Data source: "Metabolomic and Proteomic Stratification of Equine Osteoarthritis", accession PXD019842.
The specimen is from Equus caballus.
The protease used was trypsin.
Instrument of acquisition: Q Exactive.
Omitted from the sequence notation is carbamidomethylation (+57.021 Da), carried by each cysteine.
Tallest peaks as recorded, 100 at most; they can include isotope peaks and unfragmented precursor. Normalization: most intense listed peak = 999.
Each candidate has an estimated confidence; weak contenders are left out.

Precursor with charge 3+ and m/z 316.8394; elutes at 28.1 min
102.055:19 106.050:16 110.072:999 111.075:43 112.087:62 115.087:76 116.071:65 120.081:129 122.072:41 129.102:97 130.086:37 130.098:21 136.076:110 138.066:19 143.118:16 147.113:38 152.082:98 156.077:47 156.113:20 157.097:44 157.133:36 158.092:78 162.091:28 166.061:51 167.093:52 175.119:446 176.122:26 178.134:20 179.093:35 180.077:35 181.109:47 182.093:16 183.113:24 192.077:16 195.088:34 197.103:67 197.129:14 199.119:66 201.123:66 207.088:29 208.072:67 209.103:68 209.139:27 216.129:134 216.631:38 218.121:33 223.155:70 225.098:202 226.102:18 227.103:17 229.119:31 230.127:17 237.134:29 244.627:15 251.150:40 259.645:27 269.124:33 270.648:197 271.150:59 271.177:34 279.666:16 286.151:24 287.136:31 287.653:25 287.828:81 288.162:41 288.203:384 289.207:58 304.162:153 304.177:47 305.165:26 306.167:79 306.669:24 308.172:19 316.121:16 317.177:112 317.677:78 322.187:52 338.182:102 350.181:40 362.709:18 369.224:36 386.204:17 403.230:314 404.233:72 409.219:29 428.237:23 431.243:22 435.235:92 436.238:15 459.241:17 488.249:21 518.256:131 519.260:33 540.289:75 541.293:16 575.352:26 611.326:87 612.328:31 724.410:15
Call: HSLTHTPR, fairly high
PTMs: none; Chemical formula: C40H65N15O12; Intensity explained: 35%; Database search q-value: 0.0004; Protein match: Odd-skipped related transciption factor 2 (OSR2, F6SP65); Position in protein: 308-315; Measured neutral mass: 947.496 Da; Residues whose order the peaks leave open: T4-P7
Peak assignments:
175.119,y1
611.326,y5
306.167,y5++
724.410,y6
362.709,y6++
271.150,y7+++
225.098,b2
338.182,b3
158.092,y1-NH3
207.088,b2-H2O
197.103,a2
110.072,imm H
112.087,imm R-NH3
111.075,imm H isotope
176.122,y1 isotope
226.102,b2 isotope
306.669,y5++ isotope
612.328,y5 isotope